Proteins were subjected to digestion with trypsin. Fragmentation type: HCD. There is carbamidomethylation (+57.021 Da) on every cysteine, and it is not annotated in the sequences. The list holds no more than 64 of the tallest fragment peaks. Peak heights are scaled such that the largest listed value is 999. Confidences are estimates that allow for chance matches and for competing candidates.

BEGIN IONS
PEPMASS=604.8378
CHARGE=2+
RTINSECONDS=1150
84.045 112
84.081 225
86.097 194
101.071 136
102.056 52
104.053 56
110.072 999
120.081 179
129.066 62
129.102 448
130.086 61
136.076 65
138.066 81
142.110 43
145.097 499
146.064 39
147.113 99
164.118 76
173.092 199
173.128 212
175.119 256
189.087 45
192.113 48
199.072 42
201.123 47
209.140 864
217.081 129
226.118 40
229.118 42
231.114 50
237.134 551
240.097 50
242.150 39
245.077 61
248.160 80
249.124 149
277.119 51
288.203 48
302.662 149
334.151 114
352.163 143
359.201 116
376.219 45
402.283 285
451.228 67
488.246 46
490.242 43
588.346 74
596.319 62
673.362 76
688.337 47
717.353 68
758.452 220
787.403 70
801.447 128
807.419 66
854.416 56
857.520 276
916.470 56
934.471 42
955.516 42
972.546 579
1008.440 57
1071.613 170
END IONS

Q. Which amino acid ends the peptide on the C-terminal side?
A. Residue: arginine (R).

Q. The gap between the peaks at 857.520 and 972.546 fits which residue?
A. The gap amounts to 115.026; the matching residue is aspartate (D) at residue mass 115.027.

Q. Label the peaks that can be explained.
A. 175.119 is y1 +R | 402.283 is y3 +KV | 588.346 is y5 +AD | 758.452 is y7 +GI | 857.520 is y8 +V | 972.546 is y9 +D | 1071.613 is y10 +V | 237.134 is b2 +HV | 352.163 is b3 +D | 451.228 is b4 +V | 955.516 is y9-NH3 | 334.151 is b3-H2O | 490.242 is b5-H2O | 209.140 is a2 | 242.150 is internal GIA | 84.081 is Imm-K-NH3 | 86.097 is Imm-L/I | 110.072 is Imm-H

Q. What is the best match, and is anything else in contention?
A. HVDVGIADKVR (90%)

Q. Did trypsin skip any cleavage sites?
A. 1 found, after K9.

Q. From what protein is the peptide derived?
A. Triosephosphate isomerase (EmuJ_000416400, A0A068XX27), residues 197 to 207.

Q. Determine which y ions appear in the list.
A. y1, y3, y5, y7, y8, y9 and y10.